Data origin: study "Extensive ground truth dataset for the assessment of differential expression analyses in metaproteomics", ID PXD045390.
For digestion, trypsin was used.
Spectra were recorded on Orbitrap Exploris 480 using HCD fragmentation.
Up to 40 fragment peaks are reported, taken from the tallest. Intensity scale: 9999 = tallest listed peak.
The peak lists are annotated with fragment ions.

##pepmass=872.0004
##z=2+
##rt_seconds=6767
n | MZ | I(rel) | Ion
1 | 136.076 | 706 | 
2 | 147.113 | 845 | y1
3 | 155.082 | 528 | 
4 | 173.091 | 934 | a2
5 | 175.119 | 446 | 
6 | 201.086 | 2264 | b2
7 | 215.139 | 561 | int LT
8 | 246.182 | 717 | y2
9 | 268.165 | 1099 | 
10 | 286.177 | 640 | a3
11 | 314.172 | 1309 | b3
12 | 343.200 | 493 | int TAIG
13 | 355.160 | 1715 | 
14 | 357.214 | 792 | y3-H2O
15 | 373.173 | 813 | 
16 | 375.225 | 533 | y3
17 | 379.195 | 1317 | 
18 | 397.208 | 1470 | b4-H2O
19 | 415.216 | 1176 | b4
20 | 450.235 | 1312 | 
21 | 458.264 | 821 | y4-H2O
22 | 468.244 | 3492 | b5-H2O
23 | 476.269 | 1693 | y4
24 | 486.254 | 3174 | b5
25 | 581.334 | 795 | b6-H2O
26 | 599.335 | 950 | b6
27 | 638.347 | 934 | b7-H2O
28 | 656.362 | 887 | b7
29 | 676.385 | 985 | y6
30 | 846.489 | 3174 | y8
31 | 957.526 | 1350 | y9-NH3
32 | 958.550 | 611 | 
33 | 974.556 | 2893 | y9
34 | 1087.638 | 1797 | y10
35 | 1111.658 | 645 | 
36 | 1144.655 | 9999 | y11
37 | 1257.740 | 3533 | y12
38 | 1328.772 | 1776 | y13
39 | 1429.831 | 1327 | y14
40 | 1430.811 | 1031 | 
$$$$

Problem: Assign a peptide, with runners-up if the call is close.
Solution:
1. EALTAIGIQGLTVTEVK [99%]

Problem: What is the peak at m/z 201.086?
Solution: What appears at m/z 201.086 is b2, namely the first 2 residues (EA), charge 1+.

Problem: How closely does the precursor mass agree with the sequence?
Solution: The m/z should be 871.9986 in theory, so the error is +2.1 ppm.